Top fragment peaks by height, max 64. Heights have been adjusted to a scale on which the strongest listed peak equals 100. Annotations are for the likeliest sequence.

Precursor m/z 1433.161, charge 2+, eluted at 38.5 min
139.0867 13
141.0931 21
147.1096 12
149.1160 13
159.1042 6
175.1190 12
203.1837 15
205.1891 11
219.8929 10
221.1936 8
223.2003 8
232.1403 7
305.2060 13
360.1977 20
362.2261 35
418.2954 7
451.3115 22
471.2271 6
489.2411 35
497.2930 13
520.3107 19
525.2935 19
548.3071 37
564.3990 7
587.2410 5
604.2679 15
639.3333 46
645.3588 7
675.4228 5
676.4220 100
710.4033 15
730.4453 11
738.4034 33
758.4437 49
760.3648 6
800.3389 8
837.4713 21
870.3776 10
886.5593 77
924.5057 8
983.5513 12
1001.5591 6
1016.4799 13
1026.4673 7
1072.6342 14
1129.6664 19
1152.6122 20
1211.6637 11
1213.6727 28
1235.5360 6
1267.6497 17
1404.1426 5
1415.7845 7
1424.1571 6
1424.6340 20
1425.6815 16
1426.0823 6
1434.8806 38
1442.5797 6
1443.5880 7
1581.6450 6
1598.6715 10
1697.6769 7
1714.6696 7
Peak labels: 175.1190 y1 +R, 232.1403 y2 +G, 360.1977 y3 +Q, 489.2411 y4 +E, 604.2679 y5 +D, 760.3648 y6 +R, 1026.4673 y8 +HE, 1598.6715 y12, 525.2935 b2 +[iTRAQ8plex]-GY, 639.3333 b3 +N, 738.4034 b4 +V, 837.4713 b5 +V, 924.5057 b6 +S, 1152.6122 b8 +LD, 1267.6497 b9 +D, 471.2271 y4-H2O, 587.2410 y5-NH3, 1235.5360 y10-NH3, 1581.6450 y12-NH3, 497.2930 a2, 1424.1571 precursor-H2O++, 1424.6340 precursor-NH3++
Best hit: [iTRAQ8plex]-GYNVVSLDDC[Carbamidomethyl]WPEHERDEQGR
Estimated confidence: 0.99
Modified residues: an iTRAQ 8-plex tag on the N-terminus and carbamidomethylation on C10
Formula: C114[13C]7H181N36[15N]O42S
Calculated mass: 2864.3091 Da
Observed mass: 2864.307 Da
Termini: one end was not made by the enzyme
Stretches of unproven order: G1-Y2, L7-D8, C10-E13, H14-E15

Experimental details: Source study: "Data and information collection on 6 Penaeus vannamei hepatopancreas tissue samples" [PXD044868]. The sample comes from Penaeus vannamei. Recorded for this sample: material: hepatopancreas; treatment: white spot syndrome virus infection; time: 12 h post infection. Cleavage enzyme: trypsin. Source instrument: Q Exactive HF.